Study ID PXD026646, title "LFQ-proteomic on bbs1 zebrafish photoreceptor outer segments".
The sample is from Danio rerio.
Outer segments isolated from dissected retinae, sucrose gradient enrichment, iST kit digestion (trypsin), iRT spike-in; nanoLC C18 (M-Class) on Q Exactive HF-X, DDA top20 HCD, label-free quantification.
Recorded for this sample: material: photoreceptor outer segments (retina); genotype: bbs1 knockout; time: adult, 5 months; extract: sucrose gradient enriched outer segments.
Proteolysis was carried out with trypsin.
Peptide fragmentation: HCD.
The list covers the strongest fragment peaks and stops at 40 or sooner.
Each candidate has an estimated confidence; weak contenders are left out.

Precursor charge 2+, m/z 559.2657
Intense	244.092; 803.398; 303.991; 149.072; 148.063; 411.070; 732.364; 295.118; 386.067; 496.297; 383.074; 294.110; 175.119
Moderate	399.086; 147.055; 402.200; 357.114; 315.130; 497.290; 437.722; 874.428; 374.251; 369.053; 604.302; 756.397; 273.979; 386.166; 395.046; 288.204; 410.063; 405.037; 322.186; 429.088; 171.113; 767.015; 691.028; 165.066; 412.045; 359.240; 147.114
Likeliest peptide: GDAAAQDDARK
ID confidence: 99%
Close rivals: none in contention
Mods: none
Elemental formula: C43H72N16O19
Error: +0.8 ppm
Backbone bonds with an ion: 6 of 10
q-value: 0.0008
Taxon: Danio rerio
Termini: one end was not made by the enzyme
Assigned peaks: [(244.092, "b3"), (803.398, "y7"), (732.364, "y6"), (402.200, "y7^2"), (315.130, "b4"), (437.722, "y8^2"), (874.428, "y8"), (374.251, "y3"), (604.302, "y5"), (386.166, "b5"), (147.114, "y1")]